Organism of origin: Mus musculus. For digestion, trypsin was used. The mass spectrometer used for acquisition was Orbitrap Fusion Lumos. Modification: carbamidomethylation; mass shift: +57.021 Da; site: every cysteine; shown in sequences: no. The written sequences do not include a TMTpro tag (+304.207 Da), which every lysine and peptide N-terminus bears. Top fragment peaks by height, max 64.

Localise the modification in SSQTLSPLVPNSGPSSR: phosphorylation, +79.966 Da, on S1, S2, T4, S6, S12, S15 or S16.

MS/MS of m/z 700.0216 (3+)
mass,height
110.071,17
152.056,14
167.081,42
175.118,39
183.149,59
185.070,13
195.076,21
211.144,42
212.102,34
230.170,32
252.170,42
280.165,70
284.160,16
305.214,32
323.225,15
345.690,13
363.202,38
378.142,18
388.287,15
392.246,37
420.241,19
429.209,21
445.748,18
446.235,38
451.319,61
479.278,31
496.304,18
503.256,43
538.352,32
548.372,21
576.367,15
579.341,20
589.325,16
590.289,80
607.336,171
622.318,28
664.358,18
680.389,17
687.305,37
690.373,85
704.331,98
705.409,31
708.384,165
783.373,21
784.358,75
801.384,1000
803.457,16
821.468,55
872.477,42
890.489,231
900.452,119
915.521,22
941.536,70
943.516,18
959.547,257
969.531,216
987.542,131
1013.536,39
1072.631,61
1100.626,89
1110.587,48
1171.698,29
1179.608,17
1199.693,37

The modification is on S6: SSQTLS(ph)PLVPNSGPSSR. b4 at 708.384 and b5 at 821.468 can be explained by S6 but not by T4. When tested against b3 at 607.336, b4 at 708.384 and b5 at 821.468, the placement at S6 holds and the placement at S2 does not. The modification must be on S6, not on S1, to fit b3 at 607.336, b4 at 708.384 and b5 at 821.468.

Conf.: near certain, 99%
Marked peaks:
801.384: y8
890.489: b6-H3PO4
607.336: b3
708.384: b4
987.542: b7-H3PO4
900.452: y9
704.331: y7
1100.626: b8-H3PO4
690.373: b4-H2O
590.289: y6
784.358: y8-NH3
183.149: internal PL-CO
821.468: b5
1110.587: y11
503.256: y5
211.144: internal PL
1013.536: y10
175.118: y1
446.235: y4
687.305: y7-NH3
392.246: b1
1199.693: b9-H3PO4
212.102: internal PN
305.214: tag ion
479.278: b2
429.209: y4-NH3
783.373: y8-H2O
579.341: a3
378.142: internal LS(ph)P
1179.608: y12-H3PO4
680.389: a4
803.457: b5-H2O
589.325: b3-H2O